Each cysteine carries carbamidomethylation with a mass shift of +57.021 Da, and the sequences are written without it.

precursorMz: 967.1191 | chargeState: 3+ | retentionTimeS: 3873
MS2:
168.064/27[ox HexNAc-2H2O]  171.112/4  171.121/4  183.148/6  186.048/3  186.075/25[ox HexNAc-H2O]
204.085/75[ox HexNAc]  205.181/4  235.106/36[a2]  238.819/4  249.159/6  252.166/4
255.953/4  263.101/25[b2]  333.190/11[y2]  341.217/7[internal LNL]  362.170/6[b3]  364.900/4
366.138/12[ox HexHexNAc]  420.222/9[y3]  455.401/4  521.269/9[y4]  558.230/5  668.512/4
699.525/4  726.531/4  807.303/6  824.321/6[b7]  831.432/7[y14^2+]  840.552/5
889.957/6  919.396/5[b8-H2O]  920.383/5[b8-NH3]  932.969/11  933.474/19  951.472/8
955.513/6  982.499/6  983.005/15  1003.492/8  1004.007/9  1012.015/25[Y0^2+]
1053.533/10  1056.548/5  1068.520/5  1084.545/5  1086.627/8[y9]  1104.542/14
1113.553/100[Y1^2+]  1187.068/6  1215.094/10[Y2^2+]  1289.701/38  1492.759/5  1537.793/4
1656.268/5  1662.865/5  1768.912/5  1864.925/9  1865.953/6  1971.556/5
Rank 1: DFVSCNTLPKLNLTSWK with an N-glycan of about 876 Da, composition not settled
Confidence: fairly confident
Other candidates: n/a
Neutral mass: 2898.335 Da

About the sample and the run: Organism(s): Mus musculus. The sample: material: neutrophils; treatment: fMLP; bait GST-Rac1-G15A; extract: GST-Rac1-G15A pull-down, high-pH reversed-phase fractions. Enzyme used for proteolysis: trypsin. The mass spectrometer used was Orbitrap Fusion Lumos, with HCD as the fragmentation method.